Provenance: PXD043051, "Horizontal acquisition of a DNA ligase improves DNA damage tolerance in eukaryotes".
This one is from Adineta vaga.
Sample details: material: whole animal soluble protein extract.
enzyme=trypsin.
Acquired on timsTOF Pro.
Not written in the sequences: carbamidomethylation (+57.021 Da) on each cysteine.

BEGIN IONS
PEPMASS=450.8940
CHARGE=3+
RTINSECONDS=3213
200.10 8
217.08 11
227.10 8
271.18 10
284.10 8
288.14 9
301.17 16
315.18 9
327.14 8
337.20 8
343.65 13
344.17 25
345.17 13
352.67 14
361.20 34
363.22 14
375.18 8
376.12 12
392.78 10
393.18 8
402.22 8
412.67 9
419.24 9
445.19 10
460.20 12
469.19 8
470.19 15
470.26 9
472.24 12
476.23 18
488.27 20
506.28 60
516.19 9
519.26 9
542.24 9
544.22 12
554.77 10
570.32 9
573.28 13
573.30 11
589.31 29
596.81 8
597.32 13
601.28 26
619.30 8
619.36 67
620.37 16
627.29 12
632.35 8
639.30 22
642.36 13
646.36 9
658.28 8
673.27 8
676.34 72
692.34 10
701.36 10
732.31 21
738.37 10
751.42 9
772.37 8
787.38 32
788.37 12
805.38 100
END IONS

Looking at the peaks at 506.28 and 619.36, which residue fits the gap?
Measured gap 113.08 versus residue mass 113.08: a match to leucine or isoleucine (L/I).

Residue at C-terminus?
The residue is arginine (R).

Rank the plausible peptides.
LDKDEMLSMIR (90%)

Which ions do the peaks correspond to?
271.18 -> y2-NH3, 376.12 -> internal-DEM, 402.22 -> y3-NH3, 419.24 -> y3, 472.24 -> b4, 488.27 -> y4-H2O, 506.28 -> y4, 601.28 -> b5, 619.30 -> y10++, 619.36 -> y5, 732.31 -> b6